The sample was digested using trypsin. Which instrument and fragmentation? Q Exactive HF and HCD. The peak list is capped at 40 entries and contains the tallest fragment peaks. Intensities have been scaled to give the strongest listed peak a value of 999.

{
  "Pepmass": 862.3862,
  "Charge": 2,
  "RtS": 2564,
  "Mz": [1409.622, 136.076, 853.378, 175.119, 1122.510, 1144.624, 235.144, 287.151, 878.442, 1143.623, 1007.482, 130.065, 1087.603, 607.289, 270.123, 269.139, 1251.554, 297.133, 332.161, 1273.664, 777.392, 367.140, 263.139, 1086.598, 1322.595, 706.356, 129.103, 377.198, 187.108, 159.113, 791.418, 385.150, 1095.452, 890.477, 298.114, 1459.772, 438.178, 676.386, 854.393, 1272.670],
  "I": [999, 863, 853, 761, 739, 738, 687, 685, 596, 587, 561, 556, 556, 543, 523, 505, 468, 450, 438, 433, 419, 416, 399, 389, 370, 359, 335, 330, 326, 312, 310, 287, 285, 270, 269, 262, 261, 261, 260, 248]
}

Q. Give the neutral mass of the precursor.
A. 1722.758 Da, the result of (m/z minus 1.00728) times 2.

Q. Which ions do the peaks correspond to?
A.
y1 +R 175.119
y3 +AM 377.198
y5 +TE 607.289
y6 +V 706.356
y7 +A 777.392
y8 +T 878.442
y9 +E 1007.482
y10 +D 1122.510
y11 +E 1251.554
y12 +A 1322.595
y13 +S 1409.622
b2-H2O 297.133
b3-NH3 385.150
a2 287.151
prec-H2O++ 853.378

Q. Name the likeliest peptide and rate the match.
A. QWSAEDETAVTEAMR
Conf.: confident

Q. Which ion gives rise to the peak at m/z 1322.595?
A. Identity of m/z 1322.595: y12 - the last 12 residues (AEDETAVTEAMR), charge 1+.

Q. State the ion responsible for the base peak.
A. The peak at m/z 1409.622 belongs to y13, i.e. the last 13 residues (SAEDETAVTEAMR), charge 1+.

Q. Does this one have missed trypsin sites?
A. Missed cleavages: none.

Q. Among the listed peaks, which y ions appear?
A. y1, y3, y5, y6, y7, y8, y9, y10, y11, y12 and y13.